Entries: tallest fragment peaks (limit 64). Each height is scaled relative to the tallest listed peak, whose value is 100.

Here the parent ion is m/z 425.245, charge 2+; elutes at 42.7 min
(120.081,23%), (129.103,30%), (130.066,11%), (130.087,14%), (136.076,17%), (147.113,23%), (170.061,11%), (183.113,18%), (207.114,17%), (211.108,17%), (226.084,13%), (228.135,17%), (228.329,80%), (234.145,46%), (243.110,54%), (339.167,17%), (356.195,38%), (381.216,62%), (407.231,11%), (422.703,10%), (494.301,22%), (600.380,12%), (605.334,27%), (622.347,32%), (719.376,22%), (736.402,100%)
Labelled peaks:
| m/z | ion |
|---|---|
| 147.113 | y1 +K |
| 234.145 | y2 +S |
| 381.216 | y3 +F |
| 494.301 | y4 +I |
| 736.402 | y6 +NQ |
| 228.135 | b2 +IN |
| 356.195 | b3 +Q |
| 129.103 | y1-H2O |
| 130.087 | y1-NH3 |
| 605.334 | y5-NH3 |
| 719.376 | y6-NH3 |
| 211.108 | b2-NH3 |
| 339.167 | b3-NH3 |
| 243.110 | internal NQ |
| 120.081 | imm(F) |
Best match: INQIFSK [almost certain, 99%]
Calculated mass: 848.4756 Da
Share of listed intensity explained: 69%
From protein: Uncharacterized protein (NCTC10529_00853, A0AAX2J2T1)
Location: 144-150
Organism: Kingella kingae
Precursor neutral mass: 848.475 Da
Residues whose order the peaks leave open: none

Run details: The sample was taken from Kingella kingae PYKK081. Pili sheared from plate-grown bacteria, ultracentrifuged and ammonium sulfate precipitated; PreOmics iST in-solution LysC/trypsin digestion; nano UPLC on Orbitrap Exploris 480, data-dependent acquisition; MaxQuant search. Sample details: strain: KK03; genotype: wild type; material: purified type IV pili; medium: chocolate agar. The proteins underwent trypsin digestion. The instrument used was Orbitrap Exploris 480.